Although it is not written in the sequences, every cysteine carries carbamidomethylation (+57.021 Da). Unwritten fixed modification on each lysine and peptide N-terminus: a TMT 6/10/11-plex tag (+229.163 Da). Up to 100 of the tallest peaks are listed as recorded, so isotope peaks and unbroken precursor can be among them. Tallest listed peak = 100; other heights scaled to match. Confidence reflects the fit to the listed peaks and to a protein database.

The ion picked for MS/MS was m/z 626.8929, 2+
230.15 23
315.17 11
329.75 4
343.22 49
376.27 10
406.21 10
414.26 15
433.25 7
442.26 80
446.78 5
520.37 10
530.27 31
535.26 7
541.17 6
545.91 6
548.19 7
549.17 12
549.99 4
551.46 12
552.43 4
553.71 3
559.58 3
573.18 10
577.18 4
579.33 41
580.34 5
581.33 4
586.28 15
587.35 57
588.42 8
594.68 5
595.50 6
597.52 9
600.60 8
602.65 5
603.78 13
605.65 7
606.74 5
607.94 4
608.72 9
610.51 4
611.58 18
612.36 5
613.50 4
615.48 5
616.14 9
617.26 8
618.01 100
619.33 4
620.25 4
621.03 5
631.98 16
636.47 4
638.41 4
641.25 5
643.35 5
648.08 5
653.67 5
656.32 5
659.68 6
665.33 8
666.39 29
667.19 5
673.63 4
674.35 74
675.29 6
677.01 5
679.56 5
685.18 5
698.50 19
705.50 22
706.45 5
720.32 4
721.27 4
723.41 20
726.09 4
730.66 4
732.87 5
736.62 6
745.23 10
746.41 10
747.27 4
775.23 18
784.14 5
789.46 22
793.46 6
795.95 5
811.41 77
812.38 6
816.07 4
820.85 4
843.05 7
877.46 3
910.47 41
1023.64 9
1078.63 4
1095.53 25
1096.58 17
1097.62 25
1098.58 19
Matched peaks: y(1) +K = 376.27 | y(2) +G = 433.25 | y(3) +P = 530.27 | y(4) +G = 587.35 | y(5) +S = 674.35 | y(6) +H = 811.41 | y(6)++ = 406.21 | y(7) +V = 910.47 | b(1) +L = 343.22 | b(2) +V = 442.26 | b(3) +H = 579.33 | b(4) +S = 666.39 | b(5) +G = 723.41 | b(7) +PG = 877.46 | y(5)-H2O = 656.32 | y(6)-H2O = 793.46 | a(1) = 315.17 | a(2) = 414.26 | a(3) = 551.46 | a(4) = 638.41 | p-H2O++ = 618.01 | b(3) isotope = 580.34 | y(4) isotope = 588.42 | y(5) isotope = 675.29 | y(6) isotope = 812.38
Shortlist:
1) LVHSGPGK, 99%
Mods: only the fixed ones
Monoisotopic mass: 1251.7705 Da
Precursor error: +0.6 ppm
Matched intensity: 54%
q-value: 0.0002
Taxon: Homo sapiens
Residues whose order the peaks leave open: none

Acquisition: The origin of the sample is Homo sapiens. Digestion was done with trypsin. Mass spectrometer: Orbitrap Fusion. Fragmentation method: CID. Expect fragment mass errors of up to 0.5 m/z.